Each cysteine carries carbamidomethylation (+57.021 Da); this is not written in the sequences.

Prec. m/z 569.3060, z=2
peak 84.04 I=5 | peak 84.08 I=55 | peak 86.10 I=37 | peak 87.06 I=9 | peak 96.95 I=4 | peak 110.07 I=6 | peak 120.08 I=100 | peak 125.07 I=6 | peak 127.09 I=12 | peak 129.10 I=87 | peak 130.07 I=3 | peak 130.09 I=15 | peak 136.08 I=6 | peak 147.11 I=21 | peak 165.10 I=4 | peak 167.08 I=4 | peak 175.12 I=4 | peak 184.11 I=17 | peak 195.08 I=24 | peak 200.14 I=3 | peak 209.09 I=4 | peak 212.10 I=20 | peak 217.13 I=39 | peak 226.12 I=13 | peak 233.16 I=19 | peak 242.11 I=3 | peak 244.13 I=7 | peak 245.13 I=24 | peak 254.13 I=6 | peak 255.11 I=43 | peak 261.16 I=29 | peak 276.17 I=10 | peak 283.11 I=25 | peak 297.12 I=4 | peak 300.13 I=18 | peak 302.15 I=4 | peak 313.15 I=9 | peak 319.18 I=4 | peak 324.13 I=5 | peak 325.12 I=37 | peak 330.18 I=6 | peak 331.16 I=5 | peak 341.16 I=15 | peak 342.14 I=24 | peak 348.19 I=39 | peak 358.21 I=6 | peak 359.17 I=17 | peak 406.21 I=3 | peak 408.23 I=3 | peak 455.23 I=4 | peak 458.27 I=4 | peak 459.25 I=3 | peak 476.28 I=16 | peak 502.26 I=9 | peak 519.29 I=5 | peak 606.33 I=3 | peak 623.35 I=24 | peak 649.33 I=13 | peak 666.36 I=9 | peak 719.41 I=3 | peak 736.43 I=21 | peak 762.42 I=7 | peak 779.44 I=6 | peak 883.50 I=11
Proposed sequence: NPFLFK[+43.0058]SNK
Confidence: 0.40
Lower-ranked matches: NPFIFK[+43.0058]SNK (confidence 0.40)
The sequence fits with Ile and with Leu.
Annotated peaks (best match):
* 147.11 = y1 +K
* 261.16 = y2 +N
* 348.19 = y3 +S
* 519.29 = y4 +K[+43.0058]
* 666.36 = y5 +F
* 779.44 = y6 +L
* 212.10 = b2 +NP
* 359.17 = b3 +F
* 129.10 = y1-H2O
* 130.09 = y1-NH3
* 244.13 = y2-NH3
* 330.18 = y3-H2O
* 331.16 = y3-NH3
* 502.26 = y4-NH3
* 649.33 = y5-NH3
* 762.42 = y6-NH3
* 195.08 = b2-NH3
* 341.16 = b3-H2O
* 342.14 = b3-NH3
* 455.23 = b4-NH3
* 87.06 = a1
* 184.11 = a2
* 217.13 = int. PF-CO
* 245.13 = int. PF
* 319.18 = int. FK[+43.0058]
* 358.21 = int. PFL
* 406.21 = int. FK[+43.0058]S
* 408.23 = int. FLF
* 84.08 = Imm-K-NH3
* 86.10 = Imm-L/I
* 120.08 = Imm-F

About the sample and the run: Digested with trypsin. Acquired with HCD fragmentation.